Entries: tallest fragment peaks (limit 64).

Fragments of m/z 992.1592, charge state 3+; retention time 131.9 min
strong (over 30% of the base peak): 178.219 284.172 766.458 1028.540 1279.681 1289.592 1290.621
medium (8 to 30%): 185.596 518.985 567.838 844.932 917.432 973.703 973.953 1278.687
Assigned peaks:
* 284.172 = y2
* 766.458 = y7
* 917.432 = b8
* 973.953 = b17(2+)
* 1028.540 = y9
* 1278.687 = y11
* 1279.681 = y11 iso1
* 1289.592 = b12
Hits:
1. RC(cam)GPGLFEVGSEPFYHLFDGQALLHK (60%)
2. something else (40%)
Neutral mass: 2973.456 Da

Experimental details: Organism of origin: Homo sapiens. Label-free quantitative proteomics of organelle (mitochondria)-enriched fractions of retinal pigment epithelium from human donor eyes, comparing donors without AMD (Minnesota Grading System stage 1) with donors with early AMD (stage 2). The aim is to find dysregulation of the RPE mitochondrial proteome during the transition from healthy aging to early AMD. Recorded for this sample: material: retinal pigment epithelium, organelle-enriched fraction; clinical group: no AMD (Minnesota Grading System stage 1). Peptides were generated by digestion with trypsin. The instrument was Orbitrap Fusion Lumos.